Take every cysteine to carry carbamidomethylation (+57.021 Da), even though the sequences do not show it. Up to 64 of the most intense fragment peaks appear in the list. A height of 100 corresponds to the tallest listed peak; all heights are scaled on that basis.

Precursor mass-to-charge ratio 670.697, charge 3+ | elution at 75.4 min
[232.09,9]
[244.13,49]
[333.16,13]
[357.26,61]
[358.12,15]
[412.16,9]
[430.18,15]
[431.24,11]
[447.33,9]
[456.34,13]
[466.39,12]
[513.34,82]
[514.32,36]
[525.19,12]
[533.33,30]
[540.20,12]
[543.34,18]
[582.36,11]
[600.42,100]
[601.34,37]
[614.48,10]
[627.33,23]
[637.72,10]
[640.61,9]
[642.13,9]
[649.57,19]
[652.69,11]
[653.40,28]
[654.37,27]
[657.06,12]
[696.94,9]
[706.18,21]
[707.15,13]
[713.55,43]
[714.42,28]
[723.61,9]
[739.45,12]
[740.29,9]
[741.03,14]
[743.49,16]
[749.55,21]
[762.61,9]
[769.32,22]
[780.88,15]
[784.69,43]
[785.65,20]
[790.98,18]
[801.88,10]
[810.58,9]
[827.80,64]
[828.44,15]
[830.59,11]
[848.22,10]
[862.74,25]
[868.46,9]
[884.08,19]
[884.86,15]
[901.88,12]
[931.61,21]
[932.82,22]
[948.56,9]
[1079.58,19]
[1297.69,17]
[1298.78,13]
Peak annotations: 244.13 -> y2, 357.26 -> y3, 456.34 -> y4, 513.34 -> y5, 600.42 -> y6, 713.55 -> y7, 784.69 -> y8, 931.61 -> y9, 466.39 -> y9²⁺, 790.98 -> y14²⁺, 430.18 -> b4, 543.34 -> b5, 1079.58 -> b9, 1297.69 -> b11, 649.57 -> b11²⁺, 706.18 -> b12²⁺, 749.55 -> b13²⁺, 827.80 -> b15²⁺, 884.08 -> b16²⁺, 932.82 -> b17²⁺, 582.36 -> y6-H2O, 653.40 -> b6-H2O, 696.94 -> b12-H2O²⁺, 540.20 -> y10²⁺ or b9²⁺, 358.12 -> y3 13C, 514.32 -> y5 13C, 601.34 -> y6 13C, 785.65 -> y8 13C, 1298.78 -> b11 13C
Best hit: TNTILQTCFFAISGVLPK (prob. 0.99)
PTMs: only the fixed ones; Formula: C92H148N22O26S; Calculated monoisotopic mass: 2009.0656 Da; Cleavages seen: 11 of 17; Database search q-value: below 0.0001; Precursor neutral mass: 2009.069 Da; Residues whose order the peaks leave open: T1-I4, Q6-F9

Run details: The sample analysed here came from Cutibacterium granulosum DSM 20700. Protease: trypsin. Run on Orbitrap Fusion Lumos, fragmented with CID. Fragment m/z values are accurate only to about 0.5.